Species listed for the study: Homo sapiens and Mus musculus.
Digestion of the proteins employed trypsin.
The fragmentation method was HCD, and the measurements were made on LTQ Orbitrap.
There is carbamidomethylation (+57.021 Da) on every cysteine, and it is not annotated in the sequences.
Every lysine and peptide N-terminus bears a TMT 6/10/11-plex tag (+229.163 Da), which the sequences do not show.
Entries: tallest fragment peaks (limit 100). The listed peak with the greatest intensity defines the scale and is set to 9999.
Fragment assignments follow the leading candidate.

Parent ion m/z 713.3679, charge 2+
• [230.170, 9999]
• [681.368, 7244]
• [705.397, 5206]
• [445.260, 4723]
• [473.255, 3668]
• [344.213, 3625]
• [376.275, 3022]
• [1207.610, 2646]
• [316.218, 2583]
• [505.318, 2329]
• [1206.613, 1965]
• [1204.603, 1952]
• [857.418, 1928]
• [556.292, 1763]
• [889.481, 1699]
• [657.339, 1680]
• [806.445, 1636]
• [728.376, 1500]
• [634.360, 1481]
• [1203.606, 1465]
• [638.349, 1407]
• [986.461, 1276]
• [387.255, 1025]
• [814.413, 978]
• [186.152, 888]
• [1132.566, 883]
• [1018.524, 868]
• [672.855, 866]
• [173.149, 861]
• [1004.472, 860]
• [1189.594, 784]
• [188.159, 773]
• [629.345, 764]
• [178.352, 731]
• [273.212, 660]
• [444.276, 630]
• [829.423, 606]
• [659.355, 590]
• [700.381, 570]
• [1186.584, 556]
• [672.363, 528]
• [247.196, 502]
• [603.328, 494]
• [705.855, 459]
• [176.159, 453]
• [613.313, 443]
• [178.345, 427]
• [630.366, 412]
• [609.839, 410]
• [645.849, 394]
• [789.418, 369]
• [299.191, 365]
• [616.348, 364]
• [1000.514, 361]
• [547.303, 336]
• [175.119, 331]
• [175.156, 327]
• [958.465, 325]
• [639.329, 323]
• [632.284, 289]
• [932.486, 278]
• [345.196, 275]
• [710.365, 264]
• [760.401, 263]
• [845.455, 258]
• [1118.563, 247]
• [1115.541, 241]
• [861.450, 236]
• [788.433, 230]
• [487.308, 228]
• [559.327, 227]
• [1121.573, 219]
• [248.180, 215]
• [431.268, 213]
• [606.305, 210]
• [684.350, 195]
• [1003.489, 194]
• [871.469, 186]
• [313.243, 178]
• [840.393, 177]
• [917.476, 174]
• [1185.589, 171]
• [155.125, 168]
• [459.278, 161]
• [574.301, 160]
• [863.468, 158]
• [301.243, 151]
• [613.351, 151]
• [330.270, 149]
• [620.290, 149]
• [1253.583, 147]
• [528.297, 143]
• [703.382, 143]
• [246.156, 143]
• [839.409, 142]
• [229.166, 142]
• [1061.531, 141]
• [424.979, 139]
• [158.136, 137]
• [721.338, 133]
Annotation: 230.170 is cleaved tag, 316.218 is a(1)+, 344.213 is b(1)+, 376.275 is y(1)+, 445.260 is a(2)+, 473.255 is b(2)+, 487.308 is y(2)-H2O+, 505.318 is y(2)+, 556.292 is b(3)-CH4SO+, 616.348 is y(3)-H2O+, 620.290 is b(3)+, 634.360 is y(3)+, 657.339 is b(4)-CH4SO+, 681.368 is precursor-CH4SO++, 705.397 is y(4)+, 721.338 is b(4)+, 728.376 is b(5)-CH4SO+, 788.433 is y(5)-H2O+, 789.418 is y(5)-NH3+, 806.445 is y(5)+, 857.418 is b(6)-CH4SO+, 889.481 is y(6)-CH4SO+, 986.461 is b(7)-CH4SO+, 1018.524 is y(7)-CH4SO+
Peptide: NEM(ox)TAEEK (confidence 0.99)
Modified residues: oxidation on M3
Error: -0.7 ppm
Intensity explained: 61%
Measured neutral mass: 1424.721 Da